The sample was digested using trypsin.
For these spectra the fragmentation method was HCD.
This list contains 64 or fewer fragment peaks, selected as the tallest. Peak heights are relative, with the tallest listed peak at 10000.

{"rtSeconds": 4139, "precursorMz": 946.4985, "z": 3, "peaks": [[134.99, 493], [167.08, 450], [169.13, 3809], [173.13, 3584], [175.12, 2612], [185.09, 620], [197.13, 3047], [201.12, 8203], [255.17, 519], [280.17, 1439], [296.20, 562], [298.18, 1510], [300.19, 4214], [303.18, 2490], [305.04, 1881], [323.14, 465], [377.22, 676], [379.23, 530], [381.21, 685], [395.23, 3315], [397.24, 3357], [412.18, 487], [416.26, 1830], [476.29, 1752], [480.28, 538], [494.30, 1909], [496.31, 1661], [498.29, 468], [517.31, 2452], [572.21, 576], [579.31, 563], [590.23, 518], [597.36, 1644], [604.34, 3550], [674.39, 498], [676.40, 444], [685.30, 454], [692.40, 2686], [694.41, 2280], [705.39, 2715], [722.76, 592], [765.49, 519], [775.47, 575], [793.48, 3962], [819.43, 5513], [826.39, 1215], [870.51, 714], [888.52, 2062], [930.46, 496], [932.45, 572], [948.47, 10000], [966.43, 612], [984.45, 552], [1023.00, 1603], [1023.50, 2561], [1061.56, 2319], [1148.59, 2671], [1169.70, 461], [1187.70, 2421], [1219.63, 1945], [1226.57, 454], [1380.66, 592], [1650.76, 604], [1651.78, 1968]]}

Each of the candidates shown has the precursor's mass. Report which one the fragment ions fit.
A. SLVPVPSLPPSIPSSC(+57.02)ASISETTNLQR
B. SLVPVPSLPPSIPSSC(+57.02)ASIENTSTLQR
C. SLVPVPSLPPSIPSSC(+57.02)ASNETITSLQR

Best fit: B

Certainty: 0.99
Annotated peaks: int PS-H2O at 167.08, int VP-CO at 169.13, a2 at 173.13, y1 at 175.12, int PS at 185.09, int VP at 197.13, b2 at 201.12, int PSL-H2O at 280.17, int VPV at 296.20, int PSL at 298.18, b3 at 300.19, y2 at 303.18, b4-H2O at 379.23, int PVPS at 381.21, int PSLP at 395.23, b4 at 397.24, y3 at 416.26, int PVPSL at 494.30, b5 at 496.31, y4 at 517.31, int PSLPPS at 579.31, int PSSC(+57.02)AS at 590.23, y5 at 604.34, y6 at 705.39, a8 at 765.49, b8-H2O at 775.47, b8 at 793.48, y7 at 819.43, y8-H2O at 930.46, y8 at 948.47, y19++ at 1023.00, y19++ 13C at 1023.50, y9 at 1061.56, y10 at 1148.59, b12-H2O at 1169.70, b12 at 1187.70, y11 at 1219.63, y15 at 1650.76